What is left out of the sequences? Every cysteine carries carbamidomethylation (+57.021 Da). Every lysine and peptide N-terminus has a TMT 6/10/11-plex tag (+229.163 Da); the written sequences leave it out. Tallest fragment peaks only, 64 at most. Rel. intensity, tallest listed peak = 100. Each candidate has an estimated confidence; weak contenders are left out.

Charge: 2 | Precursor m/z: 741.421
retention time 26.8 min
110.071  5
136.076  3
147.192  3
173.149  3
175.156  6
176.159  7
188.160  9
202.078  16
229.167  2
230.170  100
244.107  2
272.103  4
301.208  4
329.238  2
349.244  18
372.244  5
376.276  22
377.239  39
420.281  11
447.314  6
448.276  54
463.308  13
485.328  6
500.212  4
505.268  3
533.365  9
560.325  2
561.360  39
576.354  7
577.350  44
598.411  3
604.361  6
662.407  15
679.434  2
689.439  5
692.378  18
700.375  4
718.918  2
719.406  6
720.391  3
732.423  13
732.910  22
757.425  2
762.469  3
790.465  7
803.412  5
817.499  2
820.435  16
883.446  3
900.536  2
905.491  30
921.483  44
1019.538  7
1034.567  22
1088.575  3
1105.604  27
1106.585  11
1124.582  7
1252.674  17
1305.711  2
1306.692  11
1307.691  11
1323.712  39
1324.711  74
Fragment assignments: 376.276 is y1 +K, 463.308 is y2 +S, 577.350 is y3 +N, 692.378 is y4 +D, 820.435 is y5 +Q, 921.483 is y6 +T, 1034.567 is y7 +I, 1105.604 is y8 +A, 377.239 is b1 +F, 448.276 is b2 +A, 561.360 is b3 +I, 662.407 is b4 +T, 790.465 is b5 +Q, 905.491 is b6 +D, 1019.538 is b7 +N, 560.325 is y3-NH3, 803.412 is y5-NH3, 349.244 is a1, 420.281 is a2, 533.365 is a3, 762.469 is a5, 732.423 is precursor-H2O++, 732.910 is precursor-NH3++, 230.170 is intact tag
Peptide: FAITQDNSK
Posterior probability: 99%
Modifications: only the fixed ones
Molecular formula: C60[13C]8H110N14[15N]2O20
Explained intensity: 65%
Cleavages seen: 8 of 8
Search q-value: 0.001
Protein: SDR family NAD(P)-dependent oxidoreductase (EG352_08175, A0AAD0YRX1)
Neutral mass: 1480.827 Da
Order not fixed by the main ion series: none

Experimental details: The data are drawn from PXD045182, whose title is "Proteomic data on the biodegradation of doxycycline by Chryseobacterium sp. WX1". Source species: Chryseobacterium sp. P567. Conditions of this sample: strain: WX1; material: cells; time: 24 h; medium: doxycycline degradation medium. The sample was digested using trypsin. Recorded with HCD fragmentation (instrument: Orbitrap Exploris 480).